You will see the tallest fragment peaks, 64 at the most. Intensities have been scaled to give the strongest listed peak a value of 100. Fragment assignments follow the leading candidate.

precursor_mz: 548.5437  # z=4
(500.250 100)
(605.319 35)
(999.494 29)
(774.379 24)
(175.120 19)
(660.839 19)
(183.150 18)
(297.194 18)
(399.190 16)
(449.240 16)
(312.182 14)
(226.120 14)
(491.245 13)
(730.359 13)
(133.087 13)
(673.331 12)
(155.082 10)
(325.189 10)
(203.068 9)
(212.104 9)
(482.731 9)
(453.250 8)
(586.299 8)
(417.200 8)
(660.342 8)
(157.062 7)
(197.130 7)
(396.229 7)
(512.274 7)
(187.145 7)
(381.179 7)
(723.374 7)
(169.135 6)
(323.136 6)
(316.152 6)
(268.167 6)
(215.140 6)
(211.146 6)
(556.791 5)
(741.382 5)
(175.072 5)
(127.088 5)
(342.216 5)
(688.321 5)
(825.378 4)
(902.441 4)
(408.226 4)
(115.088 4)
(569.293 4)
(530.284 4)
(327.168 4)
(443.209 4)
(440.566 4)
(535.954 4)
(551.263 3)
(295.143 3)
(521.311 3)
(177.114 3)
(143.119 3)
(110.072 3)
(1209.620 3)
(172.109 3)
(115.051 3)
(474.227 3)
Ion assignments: 175.120 y1 +R; 312.182 y2 +H; 449.240 y3 +H; 586.299 y4 +H; 673.331 y5 +S; 774.379 y6 +T; 902.441 y7 +Q; 999.494 y8 +P; 500.250 y8++; 556.791 y9++ +L; 1209.620 y10 +P; 605.319 y10++; 203.068 b2 +SN[Deamidated]; 316.152 b3 +L; 417.200 b4 +T; 530.284 b5 +L; 741.382 b8 +GPG; 443.209 y7-NH3++; 491.245 y8-H2O++; 660.342 y11-H2O++; 660.839 y11-NH3++; 399.190 b4-H2O; 512.274 b5-H2O; 569.293 b6-H2O; 723.374 b8-H2O; 175.072 a2; 127.088 int. GP-CO; 155.082 int. GP; 183.150 int. PL-CO; 187.145 int. LT-CO; 197.130 int. LT-H2O; 211.146 int. PL; 212.104 int. GPG; 215.140 int. LT; 226.120 int. QP; 268.167 int. LGP; 325.189 int. LGPG; 327.168 int. PQT; 396.229 int. PGLQ; 551.263 int. PQTSH; 688.321 int. PQTSHH; 110.072 imm H
Assignment: SN[Deamidated]LTLGPGLQPLPQTSHHHR
Confidence: 99%
Formula: C95H151N31O29
Mass error: +7.4 ppm
Protein: Insulin-like 3 (INSL3, P51460)

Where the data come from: Sample origin: Homo sapiens. Tandem mass spectra were obtained by HCD.